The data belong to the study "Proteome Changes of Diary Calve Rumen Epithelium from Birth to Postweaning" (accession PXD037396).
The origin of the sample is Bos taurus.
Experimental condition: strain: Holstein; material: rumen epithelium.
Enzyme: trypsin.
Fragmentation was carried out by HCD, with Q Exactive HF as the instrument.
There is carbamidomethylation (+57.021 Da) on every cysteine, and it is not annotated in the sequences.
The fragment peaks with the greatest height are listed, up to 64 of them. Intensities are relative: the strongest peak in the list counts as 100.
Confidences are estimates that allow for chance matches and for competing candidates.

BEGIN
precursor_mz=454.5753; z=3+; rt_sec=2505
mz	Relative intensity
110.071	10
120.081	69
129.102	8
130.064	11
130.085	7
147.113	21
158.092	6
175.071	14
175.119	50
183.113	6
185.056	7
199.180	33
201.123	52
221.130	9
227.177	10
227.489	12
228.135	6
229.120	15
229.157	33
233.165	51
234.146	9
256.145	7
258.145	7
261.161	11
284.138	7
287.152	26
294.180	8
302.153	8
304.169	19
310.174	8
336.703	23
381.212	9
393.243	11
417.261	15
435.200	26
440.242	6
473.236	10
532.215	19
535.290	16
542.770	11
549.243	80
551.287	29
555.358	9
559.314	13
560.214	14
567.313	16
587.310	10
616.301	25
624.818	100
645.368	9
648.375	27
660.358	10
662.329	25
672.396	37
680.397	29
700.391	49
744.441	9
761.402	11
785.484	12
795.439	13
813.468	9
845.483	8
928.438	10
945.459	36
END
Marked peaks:
- y1 +R, 175.119
- y3 +ME, 435.200
- y4 +N, 549.243
- y5 +L, 662.329
- y7 +PW, 945.459
- y7(2+), 473.236
- y8(2+) +R, 551.287
- y9(2+) +F, 624.818
- b2 +LF, 261.161
- b3 +R, 417.261
- b5 +PW, 700.391
- b6 +L, 813.468
- y1-17, 158.092
- y4-17, 532.215
- y7-17, 928.438
- y8-17(2+), 542.770
- y9-17(2+), 616.301
- a2, 233.165
- a5, 672.396
- a6, 785.484
- internal LN, 228.135
- internal PW-28, 256.145
- internal PW, 284.138
- internal RPW, 440.242
- internal FRPW, 587.310
- imm F, 120.081
Suggested sequence: LFRPWLNMER, near certain, 99%
Mass error: -2.4 ppm
Bond coverage: 7 of 9
Protein match: Branched-chain-amino-acid aminotransferase, mitochondrial (BCAT2, Q5EA40)
Precursor neutral mass: 1360.704 Da
Order taken from the database: P4-W5, M8-E9